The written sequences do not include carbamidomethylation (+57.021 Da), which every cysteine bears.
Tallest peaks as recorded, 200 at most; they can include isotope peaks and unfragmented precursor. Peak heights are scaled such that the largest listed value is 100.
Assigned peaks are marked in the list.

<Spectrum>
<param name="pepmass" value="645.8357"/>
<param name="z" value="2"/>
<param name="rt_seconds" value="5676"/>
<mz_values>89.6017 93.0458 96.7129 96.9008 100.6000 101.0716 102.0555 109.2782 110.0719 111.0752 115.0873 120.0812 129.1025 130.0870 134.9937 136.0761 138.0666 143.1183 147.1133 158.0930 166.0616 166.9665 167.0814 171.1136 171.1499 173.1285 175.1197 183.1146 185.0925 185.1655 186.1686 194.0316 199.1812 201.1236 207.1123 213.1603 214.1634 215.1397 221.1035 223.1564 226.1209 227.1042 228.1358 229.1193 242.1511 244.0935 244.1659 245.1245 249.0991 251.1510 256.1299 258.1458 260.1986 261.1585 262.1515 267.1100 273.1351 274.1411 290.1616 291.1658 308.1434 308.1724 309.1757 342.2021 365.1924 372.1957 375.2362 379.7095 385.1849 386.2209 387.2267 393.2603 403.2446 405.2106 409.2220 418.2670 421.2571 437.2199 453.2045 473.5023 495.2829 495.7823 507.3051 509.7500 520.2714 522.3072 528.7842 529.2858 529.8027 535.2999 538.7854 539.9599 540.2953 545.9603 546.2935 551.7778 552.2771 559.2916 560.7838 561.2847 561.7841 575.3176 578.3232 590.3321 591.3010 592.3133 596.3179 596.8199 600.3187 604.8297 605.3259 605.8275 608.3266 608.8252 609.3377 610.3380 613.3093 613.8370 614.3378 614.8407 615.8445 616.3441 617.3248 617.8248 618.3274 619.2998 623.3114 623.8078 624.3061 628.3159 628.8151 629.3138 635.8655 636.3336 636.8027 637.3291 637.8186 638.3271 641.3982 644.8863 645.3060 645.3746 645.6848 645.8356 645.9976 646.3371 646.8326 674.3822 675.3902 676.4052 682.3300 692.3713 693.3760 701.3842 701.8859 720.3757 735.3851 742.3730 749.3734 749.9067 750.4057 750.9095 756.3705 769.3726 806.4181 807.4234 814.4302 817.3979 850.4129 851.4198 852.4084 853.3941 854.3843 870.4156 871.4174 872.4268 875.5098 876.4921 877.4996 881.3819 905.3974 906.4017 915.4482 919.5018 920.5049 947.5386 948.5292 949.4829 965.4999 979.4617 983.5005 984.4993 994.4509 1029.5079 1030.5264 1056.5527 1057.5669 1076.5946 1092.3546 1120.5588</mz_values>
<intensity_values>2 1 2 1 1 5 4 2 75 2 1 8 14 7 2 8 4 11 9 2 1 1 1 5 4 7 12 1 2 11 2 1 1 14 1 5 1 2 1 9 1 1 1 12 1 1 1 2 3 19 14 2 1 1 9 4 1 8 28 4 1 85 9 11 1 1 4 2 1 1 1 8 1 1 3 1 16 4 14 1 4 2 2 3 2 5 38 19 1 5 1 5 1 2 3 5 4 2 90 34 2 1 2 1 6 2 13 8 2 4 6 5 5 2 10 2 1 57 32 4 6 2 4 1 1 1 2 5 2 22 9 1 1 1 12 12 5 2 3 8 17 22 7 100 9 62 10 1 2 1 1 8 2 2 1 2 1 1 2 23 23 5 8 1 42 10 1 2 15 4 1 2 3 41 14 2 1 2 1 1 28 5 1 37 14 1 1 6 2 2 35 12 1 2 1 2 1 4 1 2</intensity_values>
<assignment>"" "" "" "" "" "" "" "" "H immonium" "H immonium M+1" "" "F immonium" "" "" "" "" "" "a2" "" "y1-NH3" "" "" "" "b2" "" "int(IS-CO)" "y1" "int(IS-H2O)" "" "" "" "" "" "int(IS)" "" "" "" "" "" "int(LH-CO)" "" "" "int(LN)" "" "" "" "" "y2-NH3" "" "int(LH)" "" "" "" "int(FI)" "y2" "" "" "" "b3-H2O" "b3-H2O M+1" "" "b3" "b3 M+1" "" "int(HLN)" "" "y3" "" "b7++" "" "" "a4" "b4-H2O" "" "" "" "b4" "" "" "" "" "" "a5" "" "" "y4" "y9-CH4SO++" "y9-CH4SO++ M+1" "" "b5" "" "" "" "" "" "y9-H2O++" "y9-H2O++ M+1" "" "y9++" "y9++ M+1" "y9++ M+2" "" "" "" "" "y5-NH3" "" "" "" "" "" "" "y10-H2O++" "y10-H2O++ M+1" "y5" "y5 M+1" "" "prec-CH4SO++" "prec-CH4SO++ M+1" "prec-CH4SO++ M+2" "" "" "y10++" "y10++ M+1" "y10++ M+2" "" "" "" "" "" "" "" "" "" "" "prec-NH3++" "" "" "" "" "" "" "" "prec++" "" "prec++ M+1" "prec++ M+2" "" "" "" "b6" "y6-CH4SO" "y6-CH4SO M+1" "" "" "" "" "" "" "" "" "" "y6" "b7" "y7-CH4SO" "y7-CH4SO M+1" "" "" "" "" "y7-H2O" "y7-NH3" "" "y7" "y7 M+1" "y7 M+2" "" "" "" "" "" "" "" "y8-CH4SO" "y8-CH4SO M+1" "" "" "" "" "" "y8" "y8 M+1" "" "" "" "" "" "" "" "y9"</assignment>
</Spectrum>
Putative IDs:
  GLHLNM[+15.9949]SFISR: confident
PTMs: oxidation on M6
Chemical formula: C56H91N17O16S
Calculated monoisotopic mass: 1289.6550 Da
Precursor error: +1.4 ppm
Share of listed intensity explained: 66%
Cleavages seen: 10 of 10
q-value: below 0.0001
From protein: Epoxide hydrolase 1 (Ephx1, Q9D379)
Organism: Mus musculus
Order not shown by the fragments: none

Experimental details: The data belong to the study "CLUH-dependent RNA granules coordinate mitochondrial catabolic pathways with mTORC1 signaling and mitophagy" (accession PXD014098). Biological source: Mus musculus. Conditions of this sample: material: primary hepatocytes; genotype: liver-specific Cluh knockout. The protease here was trypsin. Mass spectrometer Q Exactive, fragmentation HCD.